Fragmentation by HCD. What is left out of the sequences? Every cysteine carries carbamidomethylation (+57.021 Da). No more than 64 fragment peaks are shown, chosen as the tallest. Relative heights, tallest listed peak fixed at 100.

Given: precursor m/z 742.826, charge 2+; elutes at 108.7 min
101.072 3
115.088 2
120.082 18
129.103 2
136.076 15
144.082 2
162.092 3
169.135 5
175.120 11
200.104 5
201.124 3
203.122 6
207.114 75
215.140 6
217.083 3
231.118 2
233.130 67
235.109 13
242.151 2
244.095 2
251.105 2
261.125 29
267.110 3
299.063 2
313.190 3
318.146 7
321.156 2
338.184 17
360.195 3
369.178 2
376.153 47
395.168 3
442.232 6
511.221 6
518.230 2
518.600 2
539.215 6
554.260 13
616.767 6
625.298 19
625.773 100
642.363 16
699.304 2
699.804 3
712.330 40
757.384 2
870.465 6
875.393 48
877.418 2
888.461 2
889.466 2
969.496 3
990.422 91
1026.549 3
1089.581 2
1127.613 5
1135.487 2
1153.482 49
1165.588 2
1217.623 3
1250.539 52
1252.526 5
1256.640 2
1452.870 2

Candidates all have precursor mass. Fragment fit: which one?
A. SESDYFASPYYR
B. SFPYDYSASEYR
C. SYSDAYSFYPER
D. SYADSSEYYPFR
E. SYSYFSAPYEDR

The answer is B. The number of matched b and y ions is 4 for A, 12 for B, 3 for C, 3 for D and 3 for E.

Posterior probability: 99%
Fragment assignments: 120.082 (immonium F); 136.076 (immonium Y); 175.120 (y1); 207.114 (a2); 217.083 (int. SE); 233.130 (int. PY-CO); 235.109 (b2); 251.105 (int. YS); 261.125 (int. PY); 321.156 (y2-NH3); 338.184 (y2); 376.153 (int. PYD); 539.215 (int. PYDY); 554.260 (y4); 616.767 (y10-H2O²⁺); 625.298 (y5); 625.773 (y10²⁺); 699.304 (y11²⁺); 699.804 (y11²⁺+i); 712.330 (y6); 875.393 (y7); 990.422 (y8); 1153.482 (y9); 1250.539 (y10)